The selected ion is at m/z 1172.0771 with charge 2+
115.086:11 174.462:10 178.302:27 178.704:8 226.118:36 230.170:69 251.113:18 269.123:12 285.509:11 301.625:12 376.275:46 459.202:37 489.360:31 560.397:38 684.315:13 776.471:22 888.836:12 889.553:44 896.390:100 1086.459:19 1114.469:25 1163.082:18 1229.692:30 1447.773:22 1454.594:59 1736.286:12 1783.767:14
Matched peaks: y1 = 376.275, y2 = 489.360, y3 = 560.397, y5 = 776.471, y6 = 889.553, y9 = 1229.692, y11 = 1447.773, b3 = 459.202, b5 = 684.315, b7 = 896.390, b9 = 1114.469, b12 = 1454.594, b15 = 1783.767, prec-H2O^2 = 1163.082, int(PQ) = 226.118, tag ion = 230.170
Candidate: (ac)-MERPQPDSMPQDLSEALK(tmt)
Confidence in the match: very high
Next best: none found
Modifications: acetylation on the N-terminus and a TMT 6/10/11-plex tag on K18
Molecular formula: C96[13C]4H164N25[15N]O34S2
Precursor error: -2.3 ppm
Explained intensity: 80%
Bond coverage: 9 of 17
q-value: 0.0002
Neutral mass: 2342.140 Da

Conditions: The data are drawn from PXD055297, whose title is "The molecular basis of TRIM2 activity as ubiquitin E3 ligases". Species listed for the study: Homo sapiens and Mus musculus. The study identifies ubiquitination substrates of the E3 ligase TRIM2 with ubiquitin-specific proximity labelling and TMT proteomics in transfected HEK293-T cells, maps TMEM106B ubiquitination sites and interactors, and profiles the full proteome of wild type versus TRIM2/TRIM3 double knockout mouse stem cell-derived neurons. Sample details: method: TMT isobaric labelling, high pH reversed-phase fractionation, nanoLC-MS/MS DDA; fraction: fraction 7. The protein sample was treated with trypsin for digestion. The technique used to fragment the peptides was HCD.